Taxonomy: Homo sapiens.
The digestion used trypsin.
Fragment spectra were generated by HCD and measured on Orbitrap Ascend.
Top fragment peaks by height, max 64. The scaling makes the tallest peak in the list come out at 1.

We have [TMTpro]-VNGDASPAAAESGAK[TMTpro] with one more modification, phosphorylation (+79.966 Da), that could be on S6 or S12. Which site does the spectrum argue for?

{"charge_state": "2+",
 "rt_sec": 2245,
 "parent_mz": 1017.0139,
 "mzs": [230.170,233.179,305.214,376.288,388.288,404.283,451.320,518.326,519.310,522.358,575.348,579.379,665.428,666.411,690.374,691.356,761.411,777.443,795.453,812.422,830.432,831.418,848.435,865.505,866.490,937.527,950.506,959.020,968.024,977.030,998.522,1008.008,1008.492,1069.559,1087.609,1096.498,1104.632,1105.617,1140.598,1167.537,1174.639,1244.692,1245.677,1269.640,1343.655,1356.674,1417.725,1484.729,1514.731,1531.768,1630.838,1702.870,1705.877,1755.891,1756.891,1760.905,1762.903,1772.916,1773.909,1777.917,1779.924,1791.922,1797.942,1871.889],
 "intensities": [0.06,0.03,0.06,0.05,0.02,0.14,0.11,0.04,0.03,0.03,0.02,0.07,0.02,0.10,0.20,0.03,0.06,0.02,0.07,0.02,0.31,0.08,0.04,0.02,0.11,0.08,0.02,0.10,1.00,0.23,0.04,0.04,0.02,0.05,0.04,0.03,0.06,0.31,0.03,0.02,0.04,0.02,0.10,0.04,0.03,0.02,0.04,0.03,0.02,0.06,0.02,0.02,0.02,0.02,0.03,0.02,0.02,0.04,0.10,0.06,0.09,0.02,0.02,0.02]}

The assignment to S6 agrees with y4 at 666.411, y6 at 866.490 and y9 at 1105.617, while the assignment to S12 does not. S6 is the modified position, so the peptide reads [TMTpro]-VNGDAS[Phospho]PAAAESGAK[TMTpro].

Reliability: 99%
Fragment ions:
precursor-H3PO4++	968.024
b6-H3PO4	830.432
y9	1105.617
b4	690.374
b1	404.283
y6	866.490
y1	451.320
y4	666.411
y11-H3PO4	1245.677
y7	937.527
y3	579.379
y5	795.453
y14-H3PO4	1531.768
tag ion	305.214
b5	761.411
b9-H3PO4	1069.559
a1	376.288
b2	518.326
y9-H2O	1087.609
precursor-H2O++	1008.008
y10-H3PO4	1174.639
b8-H3PO4	998.522
b11-H3PO4	1269.640
y13-H3PO4	1417.725
b10-H3PO4	1140.598
y2	522.358
b8	1096.498
y11	1343.655
b14-H3PO4	1484.729
b9	1167.537
y5-H2O	777.443
b3	575.348
precursor-NH3++	1008.492
b12-H3PO4	1356.674